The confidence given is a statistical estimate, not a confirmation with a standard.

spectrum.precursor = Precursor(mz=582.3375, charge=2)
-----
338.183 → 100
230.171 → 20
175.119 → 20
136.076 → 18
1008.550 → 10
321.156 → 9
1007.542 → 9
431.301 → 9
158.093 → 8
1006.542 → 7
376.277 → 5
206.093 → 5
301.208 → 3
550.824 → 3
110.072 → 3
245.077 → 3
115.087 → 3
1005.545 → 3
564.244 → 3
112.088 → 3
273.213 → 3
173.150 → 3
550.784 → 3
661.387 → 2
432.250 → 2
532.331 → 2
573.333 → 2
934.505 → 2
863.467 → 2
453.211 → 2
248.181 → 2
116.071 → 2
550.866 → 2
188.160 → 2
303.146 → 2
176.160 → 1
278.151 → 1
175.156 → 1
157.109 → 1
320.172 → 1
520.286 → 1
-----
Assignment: [TMT6plex]-AMAGNNK[TMT6plex]
Conf.: very likely
Mods: a TMT 6/10/11-plex tag on the N-terminus and a TMT 6/10/11-plex tag on K7 | Calculated monoisotopic mass: 1162.6534 Da | Mass error: +6.0 ppm | Bonds covered: 4 of 6 | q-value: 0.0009 | Protein: Heat shock 70 kDa protein 13 (HSPA13, I3JCF7) | Position in protein: 247-253 | Protein's organism: Oreochromis niloticus | Order not fixed by the main ion series: G4-N6
Peak annotations:
  230.171 whole tag
  376.277 y1
  301.208 b1
  273.213 a1
  661.387 y4
  432.250 b2
  573.333 precursor-H2O++
  863.467 y6

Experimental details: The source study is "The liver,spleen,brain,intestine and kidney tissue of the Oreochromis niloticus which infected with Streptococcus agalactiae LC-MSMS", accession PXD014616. Sample source (organism): Oreochromis niloticus niloticus. Proteolytic enzyme: trypsin. Spectra were recorded on Q Exactive using HCD fragmentation.